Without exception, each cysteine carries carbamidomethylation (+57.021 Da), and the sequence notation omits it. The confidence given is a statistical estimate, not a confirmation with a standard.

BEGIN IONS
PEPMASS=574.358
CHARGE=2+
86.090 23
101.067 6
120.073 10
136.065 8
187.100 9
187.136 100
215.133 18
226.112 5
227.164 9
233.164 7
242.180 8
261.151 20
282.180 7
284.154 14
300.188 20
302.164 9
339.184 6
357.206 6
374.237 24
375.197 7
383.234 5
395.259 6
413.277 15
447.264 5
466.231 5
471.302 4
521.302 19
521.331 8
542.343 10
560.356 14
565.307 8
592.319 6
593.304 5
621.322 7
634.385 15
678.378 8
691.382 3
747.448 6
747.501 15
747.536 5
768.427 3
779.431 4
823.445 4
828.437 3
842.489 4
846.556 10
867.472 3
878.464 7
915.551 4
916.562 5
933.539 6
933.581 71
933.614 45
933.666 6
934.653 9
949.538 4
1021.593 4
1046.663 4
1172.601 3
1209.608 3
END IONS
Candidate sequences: {"TISVILFLNK": "99%"}
Monoisotopic mass: 1146.7012 Da; Bonds covered: 7 of 9; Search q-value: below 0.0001; Protein match: Guanine nucleotide-binding protein G(s) subunit alpha isoforms short (GNAS, P63092); Protein's organism: Homo sapiens
Explained peaks:
215.133 → b2
261.151 → y2
282.180 → int. ISV-H2O
284.154 → b3-H2O
300.188 → int. ISV
302.164 → b3
357.206 → y3-NH3
374.237 → y3
375.197 → int. FLN
383.234 → b4-H2O
521.302 → y4
634.385 → y5
846.556 → y7
915.551 → y8-H2O
916.562 → y8-NH3
933.581 → y8
1046.663 → y9

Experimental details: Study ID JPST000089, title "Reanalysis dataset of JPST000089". Derived from Homo sapiens. Sample conditions: strain: TIG-120; material: dermal fibroblast cells. Enzymatic digestion was performed using trypsin. The instrument was TripleTOF 5600.